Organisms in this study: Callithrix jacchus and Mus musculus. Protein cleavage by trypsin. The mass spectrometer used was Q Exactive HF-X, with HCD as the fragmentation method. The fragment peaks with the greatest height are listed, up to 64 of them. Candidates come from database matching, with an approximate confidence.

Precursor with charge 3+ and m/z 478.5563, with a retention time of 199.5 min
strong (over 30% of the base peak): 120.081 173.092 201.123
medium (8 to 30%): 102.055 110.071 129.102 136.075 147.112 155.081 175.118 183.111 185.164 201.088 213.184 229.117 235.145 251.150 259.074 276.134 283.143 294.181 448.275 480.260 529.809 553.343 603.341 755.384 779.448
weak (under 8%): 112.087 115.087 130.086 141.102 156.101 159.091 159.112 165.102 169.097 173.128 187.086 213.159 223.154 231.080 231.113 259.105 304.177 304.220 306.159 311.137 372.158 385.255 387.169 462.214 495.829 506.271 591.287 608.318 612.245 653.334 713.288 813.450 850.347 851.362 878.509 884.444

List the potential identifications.
VLPC(+58.01)LHTFC(+58.01)ER
How sure: 99%

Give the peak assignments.
120.08 is F immonium, 175.12 is y1, 185.16 is a2, 102.06 is E immonium, 110.07 is H immonium, 713.29 is y5, 213.16 is b2, 850.35 is y6, 612.25 is y4, 112.09 is R-NH3 immonium, 372.16 is LPC(+58.01) internal

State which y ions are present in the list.
y1, y4, y5 and y6.

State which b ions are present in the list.
b2.

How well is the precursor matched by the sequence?
Calc. m/z 478.5566, error -0.6 ppm.

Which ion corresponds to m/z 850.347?
The ion y6 gives the peak at m/z 850.347; it corresponds to the last 6 residues (HTFCER), charge 1+.